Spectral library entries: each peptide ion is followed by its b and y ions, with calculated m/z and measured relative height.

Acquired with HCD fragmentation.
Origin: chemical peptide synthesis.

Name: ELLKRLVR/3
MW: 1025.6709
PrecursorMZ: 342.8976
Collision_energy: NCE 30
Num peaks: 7
175.119 130 y1
272.190 210 y4(2+)
274.187 50 y2
336.237 769 y5(2+)
387.271 70 y3
392.779 999 y6(2+)
449.321 210 y7(2+)

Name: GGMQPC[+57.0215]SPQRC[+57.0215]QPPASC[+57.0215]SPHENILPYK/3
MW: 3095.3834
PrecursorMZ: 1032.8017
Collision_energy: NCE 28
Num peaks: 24
147.113 48 y1
246.091 95 b3
310.176 48 y2
374.149 143 b4
407.229 571 y3
520.313 95 y4
694.287 95 b12(2+)
742.813 95 b13(2+)
826.858 48 b15(2+)
855.419 571 y15(2+)
1077.515 48 y18(2+)
1110.594 95 y9
1110.961 48 b20(2+)
1190.070 238 y20(2+)
1232.504 95 b22(2+)
1233.586 48 y21(2+)
1289.046 143 b23(2+)
1345.588 333 b24(2+)
1357.657 48 y11
1362.128 999 y23(2+)
1387.566 285 b12
1444.689 48 y12
1612.779 95 y14
1709.832 143 y15

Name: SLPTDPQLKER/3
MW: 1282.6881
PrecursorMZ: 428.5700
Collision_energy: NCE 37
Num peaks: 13
175.119 190 y1
201.123 100 b2
304.162 90 y2
385.730 669 y6(2+)
432.257 160 y3
443.243 40 y7(2+)
493.767 20 y8(2+)
542.293 20 y9(2+)
545.341 300 y4
673.399 190 y5
770.452 999 y6
885.479 110 y7
986.527 110 y8